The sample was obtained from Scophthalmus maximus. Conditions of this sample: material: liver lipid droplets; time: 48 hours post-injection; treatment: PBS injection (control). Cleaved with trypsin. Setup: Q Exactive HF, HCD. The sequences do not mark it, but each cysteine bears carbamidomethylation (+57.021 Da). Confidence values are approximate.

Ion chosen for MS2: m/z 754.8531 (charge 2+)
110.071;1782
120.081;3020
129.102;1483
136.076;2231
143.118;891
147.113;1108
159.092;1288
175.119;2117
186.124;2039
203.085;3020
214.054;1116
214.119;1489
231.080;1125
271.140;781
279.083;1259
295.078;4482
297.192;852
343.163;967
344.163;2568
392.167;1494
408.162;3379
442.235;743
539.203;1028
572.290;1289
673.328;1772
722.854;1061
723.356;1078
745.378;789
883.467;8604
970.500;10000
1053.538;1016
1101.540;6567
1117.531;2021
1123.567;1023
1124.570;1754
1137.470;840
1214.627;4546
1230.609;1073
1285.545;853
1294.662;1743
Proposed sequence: M[Oxidation]M[Oxidation]LMSPLTSYFR 0.95
Modified residues: oxidation on M1 and oxidation on M2
Backbone bonds with an ion: 6 of 11
Protein match: Microsomal glutathione S-transferase 1.1 (LOC118301297, A0A8D3BC97)
Protein positions: 86-97
Neutral mass: 1507.692 Da
Residues whose order the peaks leave open: P6-L7, T8-F11
Peak assignments:
110.071;1782 unassigned
120.081;3020 F immonium
129.102;1483 unassigned
136.076;2231 Y immonium
143.118;891 unassigned
147.113;1108 unassigned
159.092;1288 unassigned
175.119;2117 y1
186.124;2039 unassigned
203.085;3020 unassigned
214.054;1116 unassigned
214.119;1489 unassigned
231.080;1125 b2-CH4SO
271.140;781 unassigned
279.083;1259 unassigned
295.078;4482 b2
297.192;852 unassigned
343.163;967 unassigned
344.163;2568 b3-CH4SO
392.167;1494 int M[Oxidation]LM
408.162;3379 b3
442.235;743 y7 2+
539.203;1028 b4
572.290;1289 unassigned
673.328;1772 y5
722.854;1061 p-CH4SO 2+
723.356;1078 p-CH4SO 2+ isotope
745.378;789 unassigned
883.467;8604 y7
970.500;10000 y8
1053.538;1016 unassigned
1101.540;6567 y9
1117.531;2021 unassigned
1123.567;1023 unassigned
1124.570;1754 unassigned
1137.470;840 unassigned
1214.627;4546 y10
1230.609;1073 unassigned
1285.545;853 unassigned
1294.662;1743 unassigned